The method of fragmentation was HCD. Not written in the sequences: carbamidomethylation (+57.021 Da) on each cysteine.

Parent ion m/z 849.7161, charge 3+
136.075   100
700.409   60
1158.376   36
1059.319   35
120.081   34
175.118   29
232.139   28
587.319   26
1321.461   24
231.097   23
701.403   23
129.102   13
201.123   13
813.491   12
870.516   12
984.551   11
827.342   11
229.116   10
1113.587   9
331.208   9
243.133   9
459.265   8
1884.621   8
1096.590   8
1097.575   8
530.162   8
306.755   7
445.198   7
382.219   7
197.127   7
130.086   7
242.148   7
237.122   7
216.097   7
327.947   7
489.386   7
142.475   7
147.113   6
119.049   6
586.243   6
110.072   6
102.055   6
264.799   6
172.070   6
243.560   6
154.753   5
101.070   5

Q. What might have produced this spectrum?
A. N(deam)DDCTHEADVYIENGIIQQVGR (very strong)

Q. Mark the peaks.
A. 101.070 [immonium Q] | 102.055 [immonium E] | 110.072 [immonium H] | 136.075 [immonium Y] | 172.070 [internal-NG] | 175.118 [y1] | 232.139 [y2] | 242.148 [internal-IQ] | 243.133 [internal-IE] | 331.208 [y3] | 459.265 [y4] | 530.162 [b9^2+] | 587.319 [y5] | 700.409 [y6] | 813.491 [y7] | 870.516 [y8] | 984.551 [y9] | 1059.319 [b9] | 1096.590 [y10-17] | 1113.587 [y10] | 1158.376 [b10] | 1321.461 [b11]

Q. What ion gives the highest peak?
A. m/z 136.075 is immonium Y: the immonium ion of tyrosine.

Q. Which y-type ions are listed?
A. y1, y2, y3, y4, y5, y6, y7, y8, y9 and y10.